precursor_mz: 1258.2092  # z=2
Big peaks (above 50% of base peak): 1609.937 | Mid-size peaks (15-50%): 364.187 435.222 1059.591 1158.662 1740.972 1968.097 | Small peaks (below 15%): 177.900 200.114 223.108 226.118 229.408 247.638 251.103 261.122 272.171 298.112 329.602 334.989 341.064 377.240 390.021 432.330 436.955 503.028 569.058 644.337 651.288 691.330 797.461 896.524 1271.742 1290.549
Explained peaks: {"y2 +PR": 272.171, "y7": 797.461, "y8 +V": 896.524, "y9 +Y": 1059.591, "y10 +V": 1158.662, "y11 +L": 1271.742, "y14 +PQI": 1609.937, "y15 +M": 1740.972, "y18 +GGI": 1968.097, "b2 +SY": 251.103, "b3 +L": 364.187, "b4 +A": 435.222, "b7-H2O": 644.337, "a2": 223.108, "internal-PQ": 226.118}
Peptide: SYLALGGIMPQILVYVQGQLVPR (0.99)
Modified residues: none; Explained intensity: 72%; Protein's organism: Drosophila melanogaster; Neutral mass: 2514.404 Da; Stretches of unproven order: S1-Y2, G6-I8, P10-I12, Q17-V21, P22-R23

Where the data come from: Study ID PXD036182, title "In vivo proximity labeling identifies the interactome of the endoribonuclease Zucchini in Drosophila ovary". organism=Drosophila melanogaster. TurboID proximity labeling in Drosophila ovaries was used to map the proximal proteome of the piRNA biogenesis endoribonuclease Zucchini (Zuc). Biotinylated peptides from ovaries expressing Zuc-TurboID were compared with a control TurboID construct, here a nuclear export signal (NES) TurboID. Recorded for this sample: material: ovary; genotype: transgenic Zucchini-TurboID; treatment: bait: Zucchini-TurboID; extract: streptavidin-enriched biotinylated peptides. The digesting enzyme was trypsin. Instrument used: Orbitrap Eclipse. Fragmentation used: HCD.